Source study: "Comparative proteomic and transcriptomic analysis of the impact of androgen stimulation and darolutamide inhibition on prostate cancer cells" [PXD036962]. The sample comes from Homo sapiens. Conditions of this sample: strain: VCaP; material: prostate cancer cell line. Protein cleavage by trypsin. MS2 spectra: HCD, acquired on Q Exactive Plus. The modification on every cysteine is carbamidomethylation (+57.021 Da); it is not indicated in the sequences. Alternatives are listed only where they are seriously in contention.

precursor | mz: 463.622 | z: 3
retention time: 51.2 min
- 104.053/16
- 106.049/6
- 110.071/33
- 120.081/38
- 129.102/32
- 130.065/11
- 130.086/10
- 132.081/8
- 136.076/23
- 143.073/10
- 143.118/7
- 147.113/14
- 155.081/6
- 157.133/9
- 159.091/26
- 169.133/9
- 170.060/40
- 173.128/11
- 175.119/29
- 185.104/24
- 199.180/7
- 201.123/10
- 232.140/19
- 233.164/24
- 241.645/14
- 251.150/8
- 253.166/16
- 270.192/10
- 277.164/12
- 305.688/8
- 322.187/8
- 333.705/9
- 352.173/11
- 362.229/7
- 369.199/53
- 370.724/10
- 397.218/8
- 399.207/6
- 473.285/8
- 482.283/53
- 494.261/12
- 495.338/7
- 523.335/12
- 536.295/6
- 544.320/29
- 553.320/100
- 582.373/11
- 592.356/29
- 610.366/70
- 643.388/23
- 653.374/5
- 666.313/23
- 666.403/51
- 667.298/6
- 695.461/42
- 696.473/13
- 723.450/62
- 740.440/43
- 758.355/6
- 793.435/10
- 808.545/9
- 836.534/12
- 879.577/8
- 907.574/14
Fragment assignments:
m/z 175.119: y1 +R
m/z 232.140: y2 +G
m/z 369.199: y3 +H
m/z 185.104: y3^2+
m/z 482.283: y4 +L
m/z 241.645: y4^2+
m/z 553.320: y5 +A
m/z 277.164: y5^2+
m/z 666.403: y6 +L
m/z 333.705: y6^2+
m/z 270.192: b2 +LR
m/z 523.335: b5 +PGV
m/z 610.366: b6 +S
m/z 305.688: b6^2+
m/z 723.450: b7 +I
m/z 362.229: b7^2+
m/z 836.534: b8 +L
m/z 907.574: b9 +A
m/z 352.173: y3-NH3
m/z 536.295: y5-NH3
m/z 253.166: b2-NH3
m/z 592.356: b6-H2O
m/z 495.338: a5
m/z 582.373: a6
m/z 879.577: a9
m/z 155.081: internal PG
m/z 173.128: internal SI-CO
m/z 201.123: internal SI
m/z 251.150: internal LH
m/z 322.187: internal ALH
m/z 110.071: Imm-H
Candidates, best first:
- LRPGVSILALHGR (0.99)
Chemical formula: C62H109N21O15
Explained intensity: 57%
Bonds covered: 9 of 12
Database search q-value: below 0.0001
Protein match: Probable ATP-dependent RNA helicase DDX10 (DDX10, Q13206)
Order taken from the database: L1-R2, P3-V5
Another precursor seems to contribute: WPVAGQIR (2+, m/z 463.76): y4 473.285, y5 544.320, y6 643.388, y7 740.440